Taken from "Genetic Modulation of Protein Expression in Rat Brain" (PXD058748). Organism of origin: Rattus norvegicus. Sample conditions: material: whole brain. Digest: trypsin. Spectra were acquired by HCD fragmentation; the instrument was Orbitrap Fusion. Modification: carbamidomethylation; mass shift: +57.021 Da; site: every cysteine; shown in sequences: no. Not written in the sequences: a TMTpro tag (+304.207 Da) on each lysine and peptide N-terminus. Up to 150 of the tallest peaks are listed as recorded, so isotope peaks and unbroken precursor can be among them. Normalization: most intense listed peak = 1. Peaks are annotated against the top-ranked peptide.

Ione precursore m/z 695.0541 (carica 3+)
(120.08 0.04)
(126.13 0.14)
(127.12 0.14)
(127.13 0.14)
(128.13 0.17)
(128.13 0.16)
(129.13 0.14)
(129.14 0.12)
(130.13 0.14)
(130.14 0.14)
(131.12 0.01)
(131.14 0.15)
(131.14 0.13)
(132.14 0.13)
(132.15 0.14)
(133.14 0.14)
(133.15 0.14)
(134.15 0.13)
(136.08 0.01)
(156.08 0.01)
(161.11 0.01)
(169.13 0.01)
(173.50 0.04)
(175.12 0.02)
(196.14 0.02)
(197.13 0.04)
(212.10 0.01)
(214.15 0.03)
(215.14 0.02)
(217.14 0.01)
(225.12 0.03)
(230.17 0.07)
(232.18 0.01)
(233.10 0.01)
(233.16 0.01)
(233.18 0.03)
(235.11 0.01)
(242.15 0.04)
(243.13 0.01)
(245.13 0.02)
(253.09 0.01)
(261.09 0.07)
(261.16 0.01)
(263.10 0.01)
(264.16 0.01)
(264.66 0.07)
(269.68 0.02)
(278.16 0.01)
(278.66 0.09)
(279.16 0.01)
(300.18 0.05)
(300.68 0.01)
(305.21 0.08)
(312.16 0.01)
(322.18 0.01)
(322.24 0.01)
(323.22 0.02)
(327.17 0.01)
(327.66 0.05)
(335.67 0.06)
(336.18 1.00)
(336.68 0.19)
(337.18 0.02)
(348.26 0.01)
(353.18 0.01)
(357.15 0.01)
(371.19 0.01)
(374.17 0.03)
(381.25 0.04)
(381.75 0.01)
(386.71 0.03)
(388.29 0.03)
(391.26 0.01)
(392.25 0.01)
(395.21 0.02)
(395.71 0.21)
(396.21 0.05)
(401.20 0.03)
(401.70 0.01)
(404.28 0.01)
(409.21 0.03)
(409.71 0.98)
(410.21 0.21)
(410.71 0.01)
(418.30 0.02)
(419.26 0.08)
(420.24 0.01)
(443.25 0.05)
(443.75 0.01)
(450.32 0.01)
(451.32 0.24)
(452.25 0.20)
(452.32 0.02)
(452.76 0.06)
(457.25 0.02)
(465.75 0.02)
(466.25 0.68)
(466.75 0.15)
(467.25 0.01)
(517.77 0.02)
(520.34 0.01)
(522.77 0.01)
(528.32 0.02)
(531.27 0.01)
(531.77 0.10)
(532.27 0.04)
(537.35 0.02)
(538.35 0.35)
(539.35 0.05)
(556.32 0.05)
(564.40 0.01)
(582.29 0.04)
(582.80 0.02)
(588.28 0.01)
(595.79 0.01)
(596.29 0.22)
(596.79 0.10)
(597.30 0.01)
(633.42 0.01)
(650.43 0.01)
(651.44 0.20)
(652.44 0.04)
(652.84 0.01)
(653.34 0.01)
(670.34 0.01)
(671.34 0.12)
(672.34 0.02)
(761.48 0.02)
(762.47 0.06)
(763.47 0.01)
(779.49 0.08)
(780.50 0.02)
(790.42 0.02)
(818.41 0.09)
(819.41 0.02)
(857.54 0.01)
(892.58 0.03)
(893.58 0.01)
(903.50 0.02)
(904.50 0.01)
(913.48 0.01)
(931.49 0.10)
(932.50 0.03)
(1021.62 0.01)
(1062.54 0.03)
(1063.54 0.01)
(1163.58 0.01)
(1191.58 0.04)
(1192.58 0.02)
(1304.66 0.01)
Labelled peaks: y1 +K = 451.32 | y2 +S = 538.35 | y2++ = 269.68 | y3 +L = 651.44 | y4 +Q = 779.49 | y5 +I = 892.58 | y6 +E = 1021.62 | b1 +N = 419.26 | b2 +H = 556.32 | b2++ = 278.66 | b3 +D = 671.34 | b3++ = 336.18 | b4 +F = 818.41 | b4++ = 409.71 | b5 +L = 931.49 | b5++ = 466.25 | b6 +M = 1062.54 | b6++ = 531.77 | b7 +E = 1191.58 | b7++ = 596.29 | b8 +I = 1304.66 | b8++ = 652.84 | y2-H2O = 520.34 | y3-H2O = 633.42 | y4-H2O = 761.48 | y4-NH3 = 762.47 | y4-H2O++ = 381.25 | b3-H2O++ = 327.17 | b3-NH3++ = 327.66 | b4-NH3++ = 401.20 | b5-H2O = 913.48 | b5-H2O++ = 457.25 | b6-H2O++ = 522.77 | a1 = 391.26 | a2 = 528.32 | a4 = 790.42 | a5 = 903.50 | a7 = 1163.58 | internal-IQ-CO = 214.15 | internal-EI-CO = 215.14 | internal-LM-CO = 217.14 | internal-EI-H2O = 225.12 | internal-ME-CO = 233.10 | internal-FL-CO = 233.16 | internal-DF-CO = 235.11 | internal-IQ = 242.15 | internal-EI = 243.13 | internal-LM = 245.13 | internal-HD = 253.09 | internal-ME = 261.09 | internal-FL = 261.16 | internal-DF = 263.10 | internal-EIQ-H2O = 353.18 | internal-EIQ = 371.19 | internal-LME = 374.17 | imm F = 120.08 | intact tag = 305.21 | reporter ion = 126.13 | reporter ion = 127.12 | reporter ion = 127.13 | reporter ion = 128.13 | reporter ion = 128.13 | reporter ion = 129.13 | reporter ion = 129.14 | reporter ion = 130.13 | reporter ion = 130.14 | reporter ion = 131.14 | reporter ion = 131.14 | reporter ion = 132.14 | reporter ion = 132.15 | reporter ion = 133.14 | reporter ion = 133.15 | reporter ion = 134.15 | b2++ isotope = 279.16 | b3++ isotope = 336.68 | b3++ 2nd isotope = 337.18 | y4-H2O++ isotope = 381.75 | b4-NH3++ isotope = 401.70 | b4++ isotope = 410.21 | b4++ 2nd isotope = 410.71 | y1 isotope = 452.32 | b5++ isotope = 466.75 | b5++ 2nd isotope = 467.25 | b6++ isotope = 532.27 | y2 isotope = 539.35 | b7++ isotope = 596.79 | b7++ 2nd isotope = 597.30 | y3 isotope = 652.44 | b8++ isotope = 653.34 | b3 isotope = 672.34 | y4-NH3 isotope = 763.47 | y4 isotope = 780.50 | b4 isotope = 819.41 | y5 isotope = 893.58 | a5 isotope = 904.50 | b5 isotope = 932.50 | b6 isotope = 1063.54 | b7 isotope = 1192.58
Best hit: NHDFLMEIQLSK 99%
Elemental formula: C81[13C]14H153N19[15N]4O26S
Calculated mass: 2082.1429 Da
Mass error: -1.2 ppm
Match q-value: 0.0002